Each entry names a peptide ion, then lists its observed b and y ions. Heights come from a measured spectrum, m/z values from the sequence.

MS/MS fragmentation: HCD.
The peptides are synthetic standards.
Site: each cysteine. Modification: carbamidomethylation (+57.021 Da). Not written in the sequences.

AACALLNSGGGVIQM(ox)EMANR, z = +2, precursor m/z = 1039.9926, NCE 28
175.119	22	y1
289.162	22	y2
303.112	44	b3
360.199	44	y3
374.149	78	b4
487.233	94	b5
491.239	28	y4
600.317	72	b6
620.282	33	y5
714.360	17	b7
767.317	39	y6
801.392	28	b8
895.376	78	y7
1008.460	83	y8
1071.525	22	b12
1107.529	22	y9
1164.550	33	y10
1184.609	6	b13
1221.571	44	y11
1278.593	83	y12
1365.625	78	y13
1479.668	100	y14
1592.752	39	y15

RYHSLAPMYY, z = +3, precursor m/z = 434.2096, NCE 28
182.081	67	y1
272.635	6	b4^2+
320.172	4	b2
329.177	14	b5^2+
345.145	14	y2
364.696	100	b6^2+
413.222	75	b7^2+
457.231	3	b3
478.742	15	b8^2+
544.263	5	b4
657.347	5	b5
728.384	63	b6
956.477	21	b8

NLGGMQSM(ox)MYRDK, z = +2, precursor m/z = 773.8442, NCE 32
147.113	9	y1
228.134	100	b2
285.156	11	b3
342.177	33	b4
418.241	15	y3
581.304	14	y4
601.276	6	b6
603.259	8	y9^2+
631.770	11	y10^2+
660.281	87	y11^2+
716.823	33	y12^2+
859.380	27	y6
946.412	73	y7
1074.471	53	y8
1205.511	13	y9
1262.533	24	y10
1319.554	85	y11

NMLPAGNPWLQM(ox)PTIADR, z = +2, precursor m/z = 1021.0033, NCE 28
175.119	6	y1
246.091	36	b2
290.146	4	y2
359.175	42	b3
361.183	13	y3
456.228	2	b4
474.267	1	y4
584.286	2	b6
672.367	34	y6
698.329	10	b7
729.364	1	y12^2+
819.403	14	y7
841.920	100	y15^2+
898.462	22	y16^2+
947.461	19	y8
1060.546	10	y9
1094.545	2	b10
1246.625	4	y10
1343.678	40	y11
1369.639	3	b12
1457.721	4	y12
1514.742	5	y13
1585.779	2	y14
1682.832	20	y15

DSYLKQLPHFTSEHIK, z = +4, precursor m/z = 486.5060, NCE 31
147.113	55	y1
176.104	3	y4^3+
199.132	24	y3^2+
203.066	36	b2
260.197	48	y2
307.169	3	y5^2+
357.693	4	y6^2+
365.858	18	y9^3+
366.130	28	b3
397.256	36	y3
431.227	15	y7^2+
479.214	15	b4
488.937	29	y12^3+
499.756	72	y8^2+
526.298	13	y4
526.631	46	y13^3+
541.785	12	b9^2+
548.283	100	y9^2+
580.986	62	y14^3+
604.825	21	y10^2+
607.309	13	b5
609.997	44	y15^3+
613.330	41	y5
615.319	10	b10^2+
668.854	35	y11^2+
709.359	4	b12^2+
714.378	70	y6
732.902	61	y12^2+
735.367	38	b6
773.880	5	b13^2+
789.444	22	y13^2+
848.451	16	b7
861.446	84	y7
998.505	15	y8
1095.558	33	y9

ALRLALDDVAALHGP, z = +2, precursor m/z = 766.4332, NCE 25
310.151	38	y3
680.391	100	b13^2+
708.902	88	b14^2+
1109.631	12	b11
1222.715	38	b12

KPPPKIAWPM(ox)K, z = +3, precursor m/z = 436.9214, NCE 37
147.113	21	y1
226.155	42	b2
294.148	17	y2
323.208	43	b3
391.201	100	y3
420.261	21	b4
445.252	2	y7^2+
493.778	10	y8^2+
542.305	24	y9^2+
548.355	8	b5
577.280	11	y4
590.831	4	y10^2+
648.317	11	y5
761.401	8	y6
889.496	3	y7
986.549	8	y8
1083.602	2	y9

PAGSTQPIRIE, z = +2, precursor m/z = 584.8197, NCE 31
148.060	95	y1
169.097	63	b2
226.119	36	b3
261.145	7	y2
313.151	23	b4
414.198	9	b5
417.246	18	y3
454.751	23	b9^2+
511.293	10	b10^2+
542.257	15	b6
627.382	100	y5
752.394	9	b8
755.441	28	y6
856.489	84	y7
943.521	22	y8
1000.542	85	y9
1071.579	59	y10

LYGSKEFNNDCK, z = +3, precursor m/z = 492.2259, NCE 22
277.155	9	b2
307.143	6	y2
527.735	2	y8^2+
571.251	2	y9^2+
599.761	100	y10^2+
650.256	1	y5
681.293	44	y11^2+
797.325	1	y6
926.367	1	y7

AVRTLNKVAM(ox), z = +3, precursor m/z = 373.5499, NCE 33
164.111	6	b3^2+
166.053	100	y1
171.113	30	b2
214.634	7	b4^2+
237.090	97	y2
327.214	56	b3
336.159	12	y3
428.262	83	b4
441.780	29	b8^2+
464.254	28	y4
474.768	31	y8^2+
477.298	5	b9^2+
524.303	30	y9^2+
541.346	36	b5
578.297	37	y5
655.389	27	b6
882.552	5	b8

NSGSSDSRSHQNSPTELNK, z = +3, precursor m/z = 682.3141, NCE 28
147.113	8	y1
202.082	38	b2
259.104	8	b3
261.156	11	y2
346.136	7	b4
351.195	1	y6^2+
374.240	6	y3
508.213	8	b10^2+
515.762	5	y9^2+
548.195	3	b6
572.242	19	b11^2+
584.291	1	y10^2+
627.807	3	y11^2+
629.264	10	b12^2+
672.780	15	b13^2+
701.383	16	y6
705.858	2	y12^2+
749.374	22	y13^2+
771.830	2	b15^2+
788.415	9	y7
806.887	14	y14^2+
836.351	16	b16^2+
850.403	37	y15^2+
892.893	17	b17^2+
893.919	39	y16^2+
902.458	16	y8
922.430	100	y17^2+
949.915	9	b18^2+
965.946	21	y18^2+
1015.419	8	b10
1030.516	5	y9

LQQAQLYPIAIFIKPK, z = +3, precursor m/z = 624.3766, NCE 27
147.113	2	y1
242.150	75	b2
244.166	18	y2
316.710	3	y5^2+
370.208	17	b3
372.261	13	y3
373.252	7	y6^2+
408.771	7	y7^2+
441.246	17	b4
485.345	14	y4
513.839	74	y9^2+
569.304	20	b5
595.371	21	y10^2+
632.413	41	y5
651.913	9	y11^2+
682.388	48	b6
715.942	12	y12^2+
745.497	31	y6
751.461	34	y13^2+
815.490	72	y14^2+
816.534	71	y7
845.452	33	b7
929.618	10	y8
942.504	1	b8
1026.671	100	y9
1055.588	3	b9
1126.625	5	b10
1189.734	16	y10
1239.710	2	b11
1302.818	7	y11
1386.778	1	b12
1430.877	2	y12

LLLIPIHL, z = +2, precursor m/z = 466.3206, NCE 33
227.175	64	b2
240.152	2	y4^2+
269.161	87	y2
340.259	12	b3
382.245	6	y3
479.298	100	y4
592.382	26	y5
705.466	20	y6
818.550	5	y7

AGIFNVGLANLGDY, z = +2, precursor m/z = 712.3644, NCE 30
182.081	100	y1
242.150	29	b3
297.108	48	y2
354.130	15	y3
389.218	10	b4
467.214	20	y4
503.261	12	b5
581.257	17	y5
602.330	32	b6
652.294	12	y6
659.351	10	b7
772.435	14	b8
822.399	13	y8
843.472	8	b9
921.468	10	y9
957.515	15	b10
1070.599	14	b11